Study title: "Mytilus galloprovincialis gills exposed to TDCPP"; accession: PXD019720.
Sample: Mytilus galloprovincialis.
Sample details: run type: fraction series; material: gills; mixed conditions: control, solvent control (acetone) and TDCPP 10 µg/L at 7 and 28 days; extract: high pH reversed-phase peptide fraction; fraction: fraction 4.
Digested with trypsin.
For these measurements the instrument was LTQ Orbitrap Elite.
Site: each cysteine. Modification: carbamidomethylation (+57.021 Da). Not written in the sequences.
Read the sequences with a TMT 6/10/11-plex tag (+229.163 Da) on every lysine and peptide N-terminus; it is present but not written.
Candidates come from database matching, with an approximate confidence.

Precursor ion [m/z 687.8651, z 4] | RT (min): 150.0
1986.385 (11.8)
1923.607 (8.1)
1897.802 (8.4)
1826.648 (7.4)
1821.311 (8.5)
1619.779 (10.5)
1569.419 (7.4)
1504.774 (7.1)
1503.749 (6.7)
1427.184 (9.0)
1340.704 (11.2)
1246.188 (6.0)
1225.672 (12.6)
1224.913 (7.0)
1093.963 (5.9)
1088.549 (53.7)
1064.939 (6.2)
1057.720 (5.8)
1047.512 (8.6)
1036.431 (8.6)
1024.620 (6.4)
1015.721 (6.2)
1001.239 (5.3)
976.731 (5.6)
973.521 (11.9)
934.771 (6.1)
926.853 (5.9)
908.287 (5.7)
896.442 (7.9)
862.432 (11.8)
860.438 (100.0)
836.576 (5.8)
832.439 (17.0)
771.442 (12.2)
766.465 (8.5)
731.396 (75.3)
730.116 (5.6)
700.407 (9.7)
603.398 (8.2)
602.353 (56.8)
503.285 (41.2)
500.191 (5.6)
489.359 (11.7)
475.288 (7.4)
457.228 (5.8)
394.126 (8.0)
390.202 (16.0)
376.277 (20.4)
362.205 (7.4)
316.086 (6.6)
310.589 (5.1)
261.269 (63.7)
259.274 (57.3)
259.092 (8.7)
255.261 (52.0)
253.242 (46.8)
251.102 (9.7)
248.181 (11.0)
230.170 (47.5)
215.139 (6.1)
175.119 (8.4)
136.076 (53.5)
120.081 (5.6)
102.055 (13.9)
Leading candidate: CIVEELDYDSDGKYNLK [99%]
Mods: only the fixed ones; Chemical formula: C113[13C]12H197N24[15N]3O39S; Mass error: +0.6 ppm; Cleavages seen: 11 of 16; Source protein: Calcium kinase dependent protein (AM593_00228, A0A3R5UB71); Observed mass: 2747.431 Da
Peak annotations: y1 376.277; y2 489.359; y3 603.398; y4 766.465; b1 390.202; b2 503.285; b3 602.353; b4 731.396; b5 860.438; b6 973.521; b7 1088.549; a1 362.205; a2 475.288; a5 832.439; int. EE 259.092; int. DYD 394.126; imm(E) 102.055; imm(Y) 136.076; cleaved tag 230.170